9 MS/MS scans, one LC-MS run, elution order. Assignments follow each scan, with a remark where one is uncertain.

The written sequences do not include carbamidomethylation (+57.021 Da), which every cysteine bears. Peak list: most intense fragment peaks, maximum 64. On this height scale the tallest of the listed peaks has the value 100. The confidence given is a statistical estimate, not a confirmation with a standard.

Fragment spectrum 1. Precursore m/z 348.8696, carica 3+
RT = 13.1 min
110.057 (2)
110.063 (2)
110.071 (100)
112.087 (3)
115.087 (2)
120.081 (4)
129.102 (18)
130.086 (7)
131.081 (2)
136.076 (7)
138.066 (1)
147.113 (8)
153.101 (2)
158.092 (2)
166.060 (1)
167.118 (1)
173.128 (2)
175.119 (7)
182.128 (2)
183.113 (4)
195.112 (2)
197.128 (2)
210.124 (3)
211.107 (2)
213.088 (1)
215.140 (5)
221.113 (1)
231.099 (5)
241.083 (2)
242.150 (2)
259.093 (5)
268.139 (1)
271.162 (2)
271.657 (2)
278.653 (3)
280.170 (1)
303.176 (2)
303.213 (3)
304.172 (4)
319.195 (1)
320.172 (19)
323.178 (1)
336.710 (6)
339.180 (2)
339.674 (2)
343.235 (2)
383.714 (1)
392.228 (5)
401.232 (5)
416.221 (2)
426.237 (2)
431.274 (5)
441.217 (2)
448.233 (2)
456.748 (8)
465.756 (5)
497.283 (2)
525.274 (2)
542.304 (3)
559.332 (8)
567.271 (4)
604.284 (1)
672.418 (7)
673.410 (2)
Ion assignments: 112.09 (Imm-R-NH3), 129.10 (y(1)-H2O), 130.09 (y(1)-NH3), 147.11 (y(1)), 215.14 (a(2)), 271.66 (y(4)-NH3++), 280.17 (y(4)++), 303.21 (y(2)), 336.71 (y(5)++), 392.23 (y(6)-H2O++), 401.23 (y(6)++), 431.27 (y(3)), 456.75 (y(7)-H2O++), 465.76 (y(7)++), 542.30 (y(4)-NH3), 559.33 (y(4)), 672.42 (y(5))
Likeliest peptide: IEELQQRK isolated at M+1, 90%

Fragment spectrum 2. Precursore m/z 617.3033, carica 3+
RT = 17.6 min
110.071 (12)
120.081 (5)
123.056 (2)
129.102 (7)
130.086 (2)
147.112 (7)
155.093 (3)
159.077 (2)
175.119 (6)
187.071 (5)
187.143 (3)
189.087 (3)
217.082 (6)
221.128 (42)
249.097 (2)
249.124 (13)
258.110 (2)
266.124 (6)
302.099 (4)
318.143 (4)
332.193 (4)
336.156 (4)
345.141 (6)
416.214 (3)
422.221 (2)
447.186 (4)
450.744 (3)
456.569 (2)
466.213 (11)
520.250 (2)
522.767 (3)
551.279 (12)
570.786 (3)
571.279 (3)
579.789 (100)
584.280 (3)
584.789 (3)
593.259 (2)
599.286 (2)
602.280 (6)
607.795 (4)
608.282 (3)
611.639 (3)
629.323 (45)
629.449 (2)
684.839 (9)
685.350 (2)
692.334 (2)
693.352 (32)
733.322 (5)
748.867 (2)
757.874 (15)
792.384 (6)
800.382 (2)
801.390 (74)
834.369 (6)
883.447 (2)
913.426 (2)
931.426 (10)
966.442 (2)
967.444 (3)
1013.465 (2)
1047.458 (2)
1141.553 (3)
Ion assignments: 120.08 (Imm-F), 175.12 (y(1)), 189.09 (internal-SE-CO), 217.08 (internal-SE), 221.13 (a(2)), 249.12 (b(2)), 258.11 (internal-EQ), 318.14 (b(3)-H2O), 336.16 (b(3)), 345.14 (internal-SEQ), 447.19 (b(4)-H2O), 450.74 (y(11)++), 522.77 (y(13)++), 551.28 (y(14)++), 570.79 (y(15)-H2O++), 571.28 (y(15)-NH3++), 579.79 (y(15)++), 593.26 (b(5)), 629.32 (y(16)++), 684.84 (y(17)-NH3++), 693.35 (y(17)++), 748.87 (y(18)-H2O++), 757.87 (y(18)++), 792.38 (y(19)-H2O++), 801.39 (y(19)++), 883.45 (y(11)-NH3), 1141.55 (y(15)-NH3)
Likeliest peptide: TFSEQVGGGSGGAGRGGAAAR, 90%

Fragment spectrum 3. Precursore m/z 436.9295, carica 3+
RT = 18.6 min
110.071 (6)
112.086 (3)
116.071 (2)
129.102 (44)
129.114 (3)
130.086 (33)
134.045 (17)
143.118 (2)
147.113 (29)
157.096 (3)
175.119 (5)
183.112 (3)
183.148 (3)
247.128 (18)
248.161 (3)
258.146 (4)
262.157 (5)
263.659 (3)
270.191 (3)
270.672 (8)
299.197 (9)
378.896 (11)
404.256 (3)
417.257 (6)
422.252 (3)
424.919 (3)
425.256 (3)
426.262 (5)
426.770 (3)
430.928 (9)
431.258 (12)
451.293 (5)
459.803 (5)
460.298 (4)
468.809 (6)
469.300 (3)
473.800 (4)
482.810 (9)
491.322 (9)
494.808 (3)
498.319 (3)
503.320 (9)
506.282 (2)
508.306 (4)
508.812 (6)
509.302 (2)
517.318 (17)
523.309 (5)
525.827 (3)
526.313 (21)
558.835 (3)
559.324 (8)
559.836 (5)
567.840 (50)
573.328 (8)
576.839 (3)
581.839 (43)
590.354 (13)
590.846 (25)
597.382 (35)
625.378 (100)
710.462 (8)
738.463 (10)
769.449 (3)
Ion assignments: 112.09 (Imm-R-NH3), 129.10 (y(1)-H2O), 129.11 (a(1)), 130.09 (y(1)-NH3), 147.11 (y(1)), 258.15 (y(2)-H2O), 262.16 (b(4)-NH3++), 270.19 (b(2)), 270.67 (b(4)++), 417.26 (b(7)++), 430.93 (precursor-H2O+++), 431.26 (precursor-NH3+++), 473.80 (b(8)++), 508.31 (b(9)-H2O++), 517.32 (b(9)++), 523.31 (b(4)-NH3), 567.84 (y(10)-H2O++), 573.33 (b(10)-NH3++), 576.84 (y(10)++), 581.84 (b(10)++), 769.45 (y(7))
Likeliest peptide: RLNRPLT(-18.01)LSEK, 65%; alternatively RLNRPLTLS(-18.01)EK, 20%
The fragments leave the site open.

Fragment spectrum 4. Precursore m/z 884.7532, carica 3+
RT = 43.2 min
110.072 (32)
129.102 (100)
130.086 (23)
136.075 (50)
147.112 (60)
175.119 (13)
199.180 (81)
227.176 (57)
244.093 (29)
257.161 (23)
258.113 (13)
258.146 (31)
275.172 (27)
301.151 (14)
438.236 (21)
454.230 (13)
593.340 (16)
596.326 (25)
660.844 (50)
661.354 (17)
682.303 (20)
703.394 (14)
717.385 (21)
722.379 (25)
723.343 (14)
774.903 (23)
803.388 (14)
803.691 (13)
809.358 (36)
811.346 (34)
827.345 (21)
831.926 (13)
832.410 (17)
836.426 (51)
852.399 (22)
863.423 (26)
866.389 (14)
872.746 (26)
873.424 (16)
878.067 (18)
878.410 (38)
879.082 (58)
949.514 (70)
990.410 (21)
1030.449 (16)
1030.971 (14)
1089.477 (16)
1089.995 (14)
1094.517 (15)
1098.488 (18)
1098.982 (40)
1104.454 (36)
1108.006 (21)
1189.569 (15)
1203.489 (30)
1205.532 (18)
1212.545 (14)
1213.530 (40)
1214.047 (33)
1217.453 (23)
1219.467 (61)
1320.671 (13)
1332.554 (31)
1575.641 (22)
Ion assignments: no ion series assigned
Likeliest peptide: unknown

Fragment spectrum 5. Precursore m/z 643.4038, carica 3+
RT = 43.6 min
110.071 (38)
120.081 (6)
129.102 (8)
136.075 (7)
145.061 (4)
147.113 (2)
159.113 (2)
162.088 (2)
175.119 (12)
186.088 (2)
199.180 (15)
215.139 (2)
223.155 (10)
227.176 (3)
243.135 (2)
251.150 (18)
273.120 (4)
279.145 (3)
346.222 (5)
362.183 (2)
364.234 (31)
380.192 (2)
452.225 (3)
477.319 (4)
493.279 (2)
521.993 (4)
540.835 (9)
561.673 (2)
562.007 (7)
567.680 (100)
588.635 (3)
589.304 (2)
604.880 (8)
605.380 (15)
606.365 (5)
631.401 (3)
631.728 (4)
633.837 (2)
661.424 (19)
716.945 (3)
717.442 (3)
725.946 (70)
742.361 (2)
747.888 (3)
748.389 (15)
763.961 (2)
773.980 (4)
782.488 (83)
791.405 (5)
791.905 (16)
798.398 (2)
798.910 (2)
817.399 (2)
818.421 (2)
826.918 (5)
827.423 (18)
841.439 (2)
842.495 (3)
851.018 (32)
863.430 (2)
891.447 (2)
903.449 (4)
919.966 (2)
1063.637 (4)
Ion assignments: 110.07 (Imm-H), 175.12 (y(1)), 199.18 (a(2)), 215.14 (internal-LE-CO), 223.16 (internal-IH-CO), 227.18 (b(2)), 243.14 (internal-LE), 251.15 (internal-IH), 346.22 (b(3)-H2O), 362.18 (internal-HLE-H2O), 364.23 (b(3)), 380.19 (internal-HLE), 477.32 (b(4)), 493.28 (internal-IHLE), 521.99 (y(13)+++), 540.84 (y(9)++), 567.68 (y(14)+++), 604.88 (y(10)++), 605.38 (y(15)+++), 606.37 (b(5)), 661.42 (y(11)++), 716.95 (y(12)-H2O++), 717.44 (y(12)-H2O++ iso1), 725.95 (y(12)++), 763.96 (b(13)++), 773.98 (y(13)-NH3++), 782.49 (y(13)++), 851.02 (y(14)++), 1063.64 (y(9)-NH3)
Likeliest peptide: LIHLEIKPAIRNQIIR isolated at M+1, 99%

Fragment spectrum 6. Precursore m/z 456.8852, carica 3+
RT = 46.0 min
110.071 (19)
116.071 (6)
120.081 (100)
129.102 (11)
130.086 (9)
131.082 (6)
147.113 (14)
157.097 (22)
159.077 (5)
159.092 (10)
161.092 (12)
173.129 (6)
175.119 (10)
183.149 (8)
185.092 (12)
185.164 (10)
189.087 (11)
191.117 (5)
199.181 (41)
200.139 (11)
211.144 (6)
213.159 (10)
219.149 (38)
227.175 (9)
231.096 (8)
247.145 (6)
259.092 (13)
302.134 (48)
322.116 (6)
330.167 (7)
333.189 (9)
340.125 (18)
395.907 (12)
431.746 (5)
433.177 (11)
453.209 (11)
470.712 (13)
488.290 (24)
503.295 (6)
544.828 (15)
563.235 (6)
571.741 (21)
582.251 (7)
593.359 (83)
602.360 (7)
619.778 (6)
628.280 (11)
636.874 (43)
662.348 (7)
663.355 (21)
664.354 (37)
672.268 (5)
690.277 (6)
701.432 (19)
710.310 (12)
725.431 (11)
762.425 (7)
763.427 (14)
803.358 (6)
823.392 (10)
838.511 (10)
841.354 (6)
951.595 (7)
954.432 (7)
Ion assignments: 110.07 (Imm-H), 199.18 (a(2)), 227.18 (b(2)), 231.10 (y(2)), 302.13 (y(3)), 322.12 (internal-SDH-H2O), 340.13 (internal-SDH), 433.18 (y(4)), 453.21 (internal-LSDH), 470.71 (y(8)++), 563.24 (y(10)-NH3++), 571.74 (y(10)++), 619.78 (y(11)-NH3++), 628.28 (y(11)++), 672.27 (y(6)-H2O), 690.28 (y(6)), 803.36 (y(7))
Likeliest peptide: LLSDHIEQMAT(-18.01)E, 55%; alternatively LLSDHIEQMATE(-18.01), 20%; alternatively LLSDHIE(-18.01)QMATE, 10%
The fragments leave the site open.

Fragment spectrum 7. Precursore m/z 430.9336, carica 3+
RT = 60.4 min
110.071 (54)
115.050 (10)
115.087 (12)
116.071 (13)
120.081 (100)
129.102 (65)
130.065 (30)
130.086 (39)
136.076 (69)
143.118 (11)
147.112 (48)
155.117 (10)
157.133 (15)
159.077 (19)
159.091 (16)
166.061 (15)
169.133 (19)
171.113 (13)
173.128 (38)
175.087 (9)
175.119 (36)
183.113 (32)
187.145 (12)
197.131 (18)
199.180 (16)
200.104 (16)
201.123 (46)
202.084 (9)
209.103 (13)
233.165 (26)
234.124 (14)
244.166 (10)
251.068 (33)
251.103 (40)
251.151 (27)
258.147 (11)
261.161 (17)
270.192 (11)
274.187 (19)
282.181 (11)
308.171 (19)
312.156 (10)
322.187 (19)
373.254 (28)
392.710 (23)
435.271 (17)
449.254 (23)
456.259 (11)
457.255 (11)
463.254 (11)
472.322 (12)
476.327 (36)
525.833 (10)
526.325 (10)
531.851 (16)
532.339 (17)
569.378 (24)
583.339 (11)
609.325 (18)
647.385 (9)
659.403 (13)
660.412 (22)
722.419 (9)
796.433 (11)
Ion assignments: 175.12 (y(1)), 201.12 (a(2)), 274.19 (y(2)), 312.16 (a(3)), 373.25 (y(3)), 472.32 (y(4)), 476.33 (y(8)++), 531.85 (y(9)++), 569.38 (y(5)), 609.33 (b(5)), 722.42 (b(6))
Likeliest peptide: DLE(-18.01)IRIPVVVR, 80%; alternatively D(-18.01)LEIRIPVVVR, 10%
The fragments leave the site open.

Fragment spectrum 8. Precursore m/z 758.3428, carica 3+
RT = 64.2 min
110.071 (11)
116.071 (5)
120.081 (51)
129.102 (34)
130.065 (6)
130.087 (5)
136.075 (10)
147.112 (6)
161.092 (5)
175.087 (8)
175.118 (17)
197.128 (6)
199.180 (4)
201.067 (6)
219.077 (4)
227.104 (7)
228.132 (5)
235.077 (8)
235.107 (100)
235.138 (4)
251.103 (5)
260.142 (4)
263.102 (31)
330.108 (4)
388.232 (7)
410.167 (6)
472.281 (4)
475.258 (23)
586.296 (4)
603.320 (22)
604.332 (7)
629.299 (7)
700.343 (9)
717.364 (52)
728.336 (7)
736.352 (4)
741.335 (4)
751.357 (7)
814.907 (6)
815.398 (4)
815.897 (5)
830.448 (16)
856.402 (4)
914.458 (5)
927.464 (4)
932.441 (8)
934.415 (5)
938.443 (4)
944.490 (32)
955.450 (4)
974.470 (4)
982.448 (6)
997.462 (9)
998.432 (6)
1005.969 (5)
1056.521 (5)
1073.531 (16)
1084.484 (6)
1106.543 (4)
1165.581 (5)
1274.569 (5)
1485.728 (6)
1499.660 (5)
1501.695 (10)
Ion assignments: 120.08 (Imm-F), 175.12 (y(1)), 227.10 (internal-PE), 228.13 (internal-NL), 235.11 (a(2)), 263.10 (b(2)), 388.23 (y(3)), 410.17 (b(3)), 475.26 (y(4)), 586.30 (y(5)-NH3), 603.32 (y(5)), 629.30 (y(10)-H2O++), 700.34 (y(6)-NH3), 717.36 (y(6)), 751.36 (y(12)++), 815.40 (y(13)++), 815.90 (y(13)++ iso1), 830.45 (y(7)), 927.46 (y(8)-NH3), 932.44 (y(15)++), 934.42 (b(15)-H2O++), 944.49 (y(8)), 997.46 (y(16)-NH3++), 998.43 (b(8)), 1005.97 (y(16)++), 1056.52 (y(9)-NH3), 1073.53 (y(9)), 1501.70 (y(12))
Likeliest peptide: DFFSM(+15.99)KPEW(+15.99)ENLNQSNVR, 40%

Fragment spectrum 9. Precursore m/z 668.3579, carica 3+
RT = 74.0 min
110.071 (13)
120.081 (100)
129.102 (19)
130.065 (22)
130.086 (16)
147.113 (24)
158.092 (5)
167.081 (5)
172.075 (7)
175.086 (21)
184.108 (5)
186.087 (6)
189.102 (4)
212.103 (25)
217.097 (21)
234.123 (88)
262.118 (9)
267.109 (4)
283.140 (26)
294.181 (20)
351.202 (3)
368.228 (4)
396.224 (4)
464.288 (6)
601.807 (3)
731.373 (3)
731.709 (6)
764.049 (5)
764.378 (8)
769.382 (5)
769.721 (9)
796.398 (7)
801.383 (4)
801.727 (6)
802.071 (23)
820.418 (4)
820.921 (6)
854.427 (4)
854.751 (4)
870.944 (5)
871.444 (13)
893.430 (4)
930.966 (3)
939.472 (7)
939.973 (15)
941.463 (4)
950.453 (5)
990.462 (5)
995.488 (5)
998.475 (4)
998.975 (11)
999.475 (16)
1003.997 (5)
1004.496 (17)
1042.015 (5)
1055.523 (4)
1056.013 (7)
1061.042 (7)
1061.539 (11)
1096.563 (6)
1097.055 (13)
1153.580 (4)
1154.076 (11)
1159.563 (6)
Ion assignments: 129.10 (y(1)-H2O), 130.09 (y(1)-NH3), 147.11 (y(1)), 158.09 (a(2)), 186.09 (b(2)), 764.38 (b(14)++), 820.92 (b(15)++), 1004.50 (y(9))
Likeliest peptide: ANKKKPSM(+15.99)PNVSNDLSQK isolated at M+1, 35%

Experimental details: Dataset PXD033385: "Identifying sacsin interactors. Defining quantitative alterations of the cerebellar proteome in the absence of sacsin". Species in the dataset: Homo sapiens and Mus musculus. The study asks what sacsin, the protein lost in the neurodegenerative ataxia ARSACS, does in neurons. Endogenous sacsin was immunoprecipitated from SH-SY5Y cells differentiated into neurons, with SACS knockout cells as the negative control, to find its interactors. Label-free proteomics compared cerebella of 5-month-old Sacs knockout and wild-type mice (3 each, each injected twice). Recorded for this sample: strain: C57BL/6; material: cerebellum; genotype: Sacs knockout; extract: whole tissue lysate (8 M urea); method: Orbitrap Exploris 480. The digest was prepared with trypsin. Fragmentation used: HCD.